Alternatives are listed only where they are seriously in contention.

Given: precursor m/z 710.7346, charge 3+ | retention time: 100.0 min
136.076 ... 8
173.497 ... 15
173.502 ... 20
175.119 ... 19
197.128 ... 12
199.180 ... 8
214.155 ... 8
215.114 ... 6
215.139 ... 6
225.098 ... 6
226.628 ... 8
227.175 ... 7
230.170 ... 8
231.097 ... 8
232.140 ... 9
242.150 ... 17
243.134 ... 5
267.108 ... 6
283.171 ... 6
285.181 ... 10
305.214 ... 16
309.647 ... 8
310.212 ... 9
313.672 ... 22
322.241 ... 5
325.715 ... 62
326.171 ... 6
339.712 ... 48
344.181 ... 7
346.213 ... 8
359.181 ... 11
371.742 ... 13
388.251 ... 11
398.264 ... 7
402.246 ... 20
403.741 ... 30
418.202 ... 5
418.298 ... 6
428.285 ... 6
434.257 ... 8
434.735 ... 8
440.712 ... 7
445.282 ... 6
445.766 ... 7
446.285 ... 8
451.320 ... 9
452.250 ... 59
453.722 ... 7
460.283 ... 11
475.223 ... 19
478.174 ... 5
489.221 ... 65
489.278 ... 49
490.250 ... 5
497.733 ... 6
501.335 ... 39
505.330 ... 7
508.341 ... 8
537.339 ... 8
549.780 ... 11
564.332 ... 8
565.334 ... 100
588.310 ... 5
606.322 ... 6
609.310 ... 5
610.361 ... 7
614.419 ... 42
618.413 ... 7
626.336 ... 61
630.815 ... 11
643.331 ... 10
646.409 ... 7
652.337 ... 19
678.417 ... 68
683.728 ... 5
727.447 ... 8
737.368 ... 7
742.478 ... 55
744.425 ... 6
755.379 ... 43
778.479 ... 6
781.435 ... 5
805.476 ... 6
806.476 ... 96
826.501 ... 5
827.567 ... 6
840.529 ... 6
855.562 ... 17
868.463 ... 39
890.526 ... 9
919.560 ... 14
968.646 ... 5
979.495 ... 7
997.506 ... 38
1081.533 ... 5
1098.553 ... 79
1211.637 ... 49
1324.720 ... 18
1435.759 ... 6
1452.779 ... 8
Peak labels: 175.12 -> y1, 232.14 -> y2, 402.25 -> y4, 489.28 -> y5, 626.34 -> y6, 313.67 -> y6++, 755.38 -> y7, 868.46 -> y8, 434.74 -> y8++, 997.51 -> y9, 1098.55 -> y10, 549.78 -> y10++, 1211.64 -> y11, 606.32 -> y11++, 1324.72 -> y12, 1452.78 -> y13, 452.25 -> b1, 565.33 -> b2, 678.42 -> b3, 806.48 -> b4, 919.56 -> b5, 215.11 -> y2-NH3, 609.31 -> y6-NH3, 737.37 -> y7-H2O, 979.50 -> y9-H2O, 490.25 -> y9-H2O++, 1081.53 -> y10-NH3, 1435.76 -> y13-NH3, 501.34 -> b2-CH4SO, 614.42 -> b3-CH4SO, 742.48 -> b4-CH4SO, 855.56 -> b5-CH4SO, 968.65 -> b6-CH4SO, 537.34 -> a2, 778.48 -> a4, 197.13 -> internal LT-H2O, 199.18 -> internal LI-CO, 214.16 -> internal IQ-CO, 215.14 -> internal LT, 225.10 -> internal HS, 227.18 -> internal LI, 231.10 -> internal TE, 242.15 -> internal IQ, 243.13 -> internal EL, 267.11 -> internal EH, 326.17 -> internal LTE-H2O, 344.18 -> internal LTE, 305.21 -> cleaved tag
ID: [TMTpro]-M[Oxidation]LIQILTELEHSGIGR
Estimated confidence: near certain
Calculated monoisotopic mass: 2129.1839 Da | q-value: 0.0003 | From protein: Serine/threonine-protein kinase mTOR (Mtor, P42346) | Taxon: Rattus norvegicus | Observed mass: 2129.182 Da | Residues the ladder does not order: G13-I14

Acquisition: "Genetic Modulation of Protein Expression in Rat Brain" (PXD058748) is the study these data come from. In terms of species, the sample is from Rattus norvegicus. The sample: material: whole brain. Protease for the digest: trypsin. Spectra were acquired by HCD fragmentation; the instrument was Orbitrap Fusion.